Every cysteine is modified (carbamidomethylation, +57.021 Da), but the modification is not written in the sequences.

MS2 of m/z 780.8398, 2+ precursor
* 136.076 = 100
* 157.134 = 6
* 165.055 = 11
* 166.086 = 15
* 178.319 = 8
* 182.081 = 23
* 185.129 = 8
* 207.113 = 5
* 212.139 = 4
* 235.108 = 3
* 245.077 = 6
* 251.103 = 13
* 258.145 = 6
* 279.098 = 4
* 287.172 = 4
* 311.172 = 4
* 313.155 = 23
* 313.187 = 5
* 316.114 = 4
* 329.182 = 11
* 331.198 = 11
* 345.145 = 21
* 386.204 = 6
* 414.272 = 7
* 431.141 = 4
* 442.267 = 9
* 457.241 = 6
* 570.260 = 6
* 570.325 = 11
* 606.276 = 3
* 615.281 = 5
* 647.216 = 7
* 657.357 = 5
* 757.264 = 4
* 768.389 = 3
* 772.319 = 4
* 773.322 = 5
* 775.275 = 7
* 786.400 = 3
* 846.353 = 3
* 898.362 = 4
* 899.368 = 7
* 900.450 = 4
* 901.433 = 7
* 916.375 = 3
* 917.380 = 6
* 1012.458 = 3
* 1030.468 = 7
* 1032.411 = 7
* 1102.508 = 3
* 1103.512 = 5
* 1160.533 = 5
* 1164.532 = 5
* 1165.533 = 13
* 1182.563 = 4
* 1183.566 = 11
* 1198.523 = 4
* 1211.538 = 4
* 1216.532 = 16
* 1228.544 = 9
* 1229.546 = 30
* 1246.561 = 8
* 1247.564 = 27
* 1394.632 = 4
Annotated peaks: immonium Y = 136.076; a2 = 157.134; y1 = 182.081; b2 = 185.129; internal ED = 245.077; internal DY-CO = 251.103; internal ISG = 258.145; internal DY = 279.098; b4-H2O = 311.172; internal DEA = 316.114; b4 = 329.182; y2 = 345.145; internal SGLQ = 386.204; a5 = 414.272; internal DEAD = 431.141; b5 = 442.267; b6 = 570.325; b7 = 657.357; y6-H2O = 757.264; b8-H2O = 768.389; prec-NH3^2 = 772.319; y6 = 775.275; b8 = 786.400; b9 = 901.433; b10-H2O = 1012.458; b10 = 1030.468; b12-H2O = 1198.523; b12 = 1216.532
Candidate: AISGLQSEDEADYY
How sure: almost certain
PTMs: none | Formula: C67H97N15O28 | Calculated monoisotopic mass: 1559.6627 Da | Matched intensity: 52% | Cleavages seen: 10 of 13 | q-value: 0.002 | Order not fixed by the main ion series: A1-I2, S3-G4, A11-D12

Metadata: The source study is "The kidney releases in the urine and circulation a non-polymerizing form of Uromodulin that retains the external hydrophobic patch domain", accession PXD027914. The material is from Homo sapiens. The protein sample was treated with chymotrypsin for digestion. Fragmentation used: HCD.